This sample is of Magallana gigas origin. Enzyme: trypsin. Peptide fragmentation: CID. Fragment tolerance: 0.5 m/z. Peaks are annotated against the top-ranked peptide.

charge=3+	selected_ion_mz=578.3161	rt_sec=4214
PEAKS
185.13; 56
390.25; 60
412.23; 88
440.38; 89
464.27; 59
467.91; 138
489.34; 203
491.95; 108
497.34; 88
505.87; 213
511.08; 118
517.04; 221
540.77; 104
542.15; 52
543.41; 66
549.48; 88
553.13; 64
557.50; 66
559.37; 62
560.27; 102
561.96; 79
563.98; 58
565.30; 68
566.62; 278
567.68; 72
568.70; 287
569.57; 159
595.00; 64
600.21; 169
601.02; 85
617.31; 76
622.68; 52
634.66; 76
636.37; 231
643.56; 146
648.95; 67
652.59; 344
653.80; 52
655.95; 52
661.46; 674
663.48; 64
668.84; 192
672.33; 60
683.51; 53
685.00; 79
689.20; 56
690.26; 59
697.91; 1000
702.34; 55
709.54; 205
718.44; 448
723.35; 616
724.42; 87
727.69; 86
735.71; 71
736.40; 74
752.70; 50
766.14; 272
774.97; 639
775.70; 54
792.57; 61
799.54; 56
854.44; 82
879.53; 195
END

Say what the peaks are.
390.25: y3 +NEK, 489.34: y4 +V, 636.37: y5 +F, 723.35: y6 +S, 854.44: y7 +M, 661.46: y11++, 718.44: y12++ +N, 774.97: y13++ +L, 517.04: y13+++, 185.13: b2 +AL, 412.23: b4 +LN, 879.53: b8, 440.38: b8++, 505.87: b9++ +M, 549.48: b10++ +S, 672.33: b12++ +FV, 652.59: y11-H2O++, 709.54: y12-H2O++, 766.14: y13-H2O++, 540.77: b10-NH3++ or b10-H2O++, 724.42: y6 isotope

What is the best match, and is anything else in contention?
  ALLNPEKLMSFVNEK, 99%

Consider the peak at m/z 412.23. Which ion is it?
That's b4 at m/z 412.23, in other words the first 4 residues (ALLN), charge 1+.

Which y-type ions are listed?
y3, y4, y5, y6, y7, y11, y12 and y13.

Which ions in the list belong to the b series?
b2, b4, b8, b9, b10 and b12.